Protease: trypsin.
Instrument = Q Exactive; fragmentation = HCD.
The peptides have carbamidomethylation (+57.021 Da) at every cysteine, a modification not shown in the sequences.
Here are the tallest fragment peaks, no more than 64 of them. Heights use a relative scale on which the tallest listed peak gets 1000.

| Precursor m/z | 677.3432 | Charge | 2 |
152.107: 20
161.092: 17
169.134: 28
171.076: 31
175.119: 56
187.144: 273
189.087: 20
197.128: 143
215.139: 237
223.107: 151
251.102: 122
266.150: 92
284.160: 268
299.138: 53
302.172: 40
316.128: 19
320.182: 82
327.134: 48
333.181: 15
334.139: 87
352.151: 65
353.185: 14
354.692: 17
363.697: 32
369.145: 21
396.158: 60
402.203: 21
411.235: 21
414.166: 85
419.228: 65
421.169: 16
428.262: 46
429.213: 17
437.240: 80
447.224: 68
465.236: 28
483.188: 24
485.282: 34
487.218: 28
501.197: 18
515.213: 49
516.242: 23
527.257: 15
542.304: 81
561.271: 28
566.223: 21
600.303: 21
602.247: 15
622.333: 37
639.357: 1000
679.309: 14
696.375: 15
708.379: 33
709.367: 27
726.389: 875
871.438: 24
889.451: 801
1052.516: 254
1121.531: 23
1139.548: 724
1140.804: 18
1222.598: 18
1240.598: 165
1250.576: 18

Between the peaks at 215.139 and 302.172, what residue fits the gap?
Observed 87.033, residue mass 87.032, matched to serine (S).

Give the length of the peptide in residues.
A total of 13 residues.

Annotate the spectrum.
639.357 = y7; 726.389 = y8; 889.451 = y9; 1139.548 = y11; 187.144 = a2; 284.160 = b3-H2O; 1052.516 = y10; 215.139 = b2; 1240.598 = y12; 223.107 = int(SY-CO); 197.128 = b2-H2O; 251.102 = int(SY); 334.139 = int(TSY-H2O); 414.166 = int(SYY); 320.182 = y7^2+; 542.304 = y6; 437.240 = a4; 447.224 = b4-H2O; 352.151 = int(TSY); 396.158 = int(SYY-H2O); 175.119 = y1; 299.138 = int(YY-CO); 515.213 = int(TSYY); 327.134 = int(YY); 428.262 = y4; 302.172 = b3; 622.333 = y7-NH3; 485.282 = y5; 708.379 = y8-H2O; 363.697 = y8^2+; 171.076 = int(TS-H2O); 465.236 = b4; 561.271 = y11-H2O^2+; 709.367 = y8-NH3; 871.438 = y9-H2O; 1121.531 = y11-H2O; 411.235 = y4-NH3; 189.087 = int(TS); 501.197 = int(SYYS); 354.692 = y8-H2O^2+; 161.092 = int(TS-CO)

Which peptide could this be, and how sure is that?
ITSYYSPGGPGVR 99%

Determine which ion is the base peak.
The peak at m/z 639.357 belongs to y7, i.e. the last 7 residues (PGGPGVR), charge 1+.

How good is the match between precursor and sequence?
Taking 677.3435 as the calculated m/z, the error equals -0.5 ppm.

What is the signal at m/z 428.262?
m/z 428.262 is assigned as y4, that is, the last 4 residues (PGVR), charge 1+.

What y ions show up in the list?
y1, y4, y5, y6, y7, y8, y9, y10, y11 and y12.